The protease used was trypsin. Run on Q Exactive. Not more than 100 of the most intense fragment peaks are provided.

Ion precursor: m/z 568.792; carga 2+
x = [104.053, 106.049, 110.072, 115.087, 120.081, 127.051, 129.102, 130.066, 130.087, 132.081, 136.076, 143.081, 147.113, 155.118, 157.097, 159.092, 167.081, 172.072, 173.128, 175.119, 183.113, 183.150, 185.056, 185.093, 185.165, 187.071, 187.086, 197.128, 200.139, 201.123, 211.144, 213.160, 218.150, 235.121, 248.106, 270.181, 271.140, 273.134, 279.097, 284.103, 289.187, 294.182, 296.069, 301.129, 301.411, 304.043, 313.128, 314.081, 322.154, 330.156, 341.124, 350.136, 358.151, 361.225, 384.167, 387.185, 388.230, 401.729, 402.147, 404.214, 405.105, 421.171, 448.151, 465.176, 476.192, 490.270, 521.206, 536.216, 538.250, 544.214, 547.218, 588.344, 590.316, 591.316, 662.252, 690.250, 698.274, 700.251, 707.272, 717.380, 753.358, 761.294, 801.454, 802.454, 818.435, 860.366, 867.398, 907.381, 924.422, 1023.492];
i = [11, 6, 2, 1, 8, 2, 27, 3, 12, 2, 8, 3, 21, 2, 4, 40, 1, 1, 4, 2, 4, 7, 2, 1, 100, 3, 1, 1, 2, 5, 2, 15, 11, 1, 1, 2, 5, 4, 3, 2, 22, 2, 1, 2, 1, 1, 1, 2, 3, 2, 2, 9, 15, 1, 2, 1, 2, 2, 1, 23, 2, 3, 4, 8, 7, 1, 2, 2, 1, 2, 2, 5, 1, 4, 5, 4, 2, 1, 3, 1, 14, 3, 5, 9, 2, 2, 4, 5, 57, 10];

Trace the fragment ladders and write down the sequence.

The precursor ion (m/z 568.792, charge 2+) has a neutral mass of 1135.569 Da.

The y ladder begins at 19.018 (water plus a proton) and is read from the C-terminus:
y1 147.113: +128.095 = K
y2 218.150: +71.037 = A
y3 289.187: +71.037 = A
y4 404.214: +115.027 = D
y6 753.358: +349.144 = a gap consistent with W + Y
y7 867.398: +114.040 = N
y8 924.422: +57.024 = G
y9 1023.492: +99.070 = V
Remaining mass between the last y ion and MH+: 113.08 = L/I

The b series goes from the N-terminus, and its starting value is a proton (1.007):
b2 213.160: +212.153 = a gap consistent with L/I + V
b3 270.181: +57.021 = G

These singly charged ions give only part of the sequence: LVGN[349.144 Da]DAAK. L is written for L/I.

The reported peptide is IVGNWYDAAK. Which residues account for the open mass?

WY accounts for the 349.144 gap (calc. 349.143).
Total: 1135.566 Da calculated, 1135.569 Da from the precursor.

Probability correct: 95%
Fragment matches: 147.113 (y1), 218.150 (y2), 289.187 (y3), 404.214 (y4), 753.358 (y6), 867.398 (y7), 924.422 (y8), 1023.492 (y9), 213.160 (b2), 270.181 (b3), 129.102 (y1-H2O), 130.087 (y1-NH3), 200.139 (y2-H2O), 201.123 (y2-NH3), 387.185 (y4-NH3), 185.165 (a2), 115.087 (int(AA-CO)), 143.081 (int(AA)), 157.097 (int(VG)), 172.072 (int(GN)), 187.071 (int(DA)), 271.140 (int(VGN)), 273.134 (int(NW-CO)), 279.097 (int(YD)), 301.129 (int(NW)), 350.136 (int(YDA)), 358.151 (int(GNW)), 421.171 (int(YDAA)), 465.176 (int(WYD)), 536.216 (int(WYDA)), 136.076 (imm Y), 159.092 (imm W)